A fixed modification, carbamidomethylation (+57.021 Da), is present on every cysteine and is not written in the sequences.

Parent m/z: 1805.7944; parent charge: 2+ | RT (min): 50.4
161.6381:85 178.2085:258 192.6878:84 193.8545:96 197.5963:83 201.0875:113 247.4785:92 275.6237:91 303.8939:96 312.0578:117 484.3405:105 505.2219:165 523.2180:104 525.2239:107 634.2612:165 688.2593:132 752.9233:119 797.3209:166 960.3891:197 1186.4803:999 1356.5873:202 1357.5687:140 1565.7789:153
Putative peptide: EGAAETM(+15.99)AVLEEYNQINDLFGLPEYYEDQDK (confidence 60%)
Measured neutral mass: 3609.574 Da
Annotated peaks:
505.2219,y4
634.2612,y5
797.3209,y6
960.3891,y7
1186.4803,y9
1356.5873,y11
688.2593,b7-H2O
201.0875,int(AE)

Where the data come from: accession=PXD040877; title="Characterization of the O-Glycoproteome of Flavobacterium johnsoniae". This one is from Flavobacterium johnsoniae UW101. Recorded for this sample: strain: UW101; material: soluble fraction; extract: SDS-PAGE gel bands, trypsin digest. The digestion used trypsin. Mass spectrometer: Orbitrap Fusion Lumos.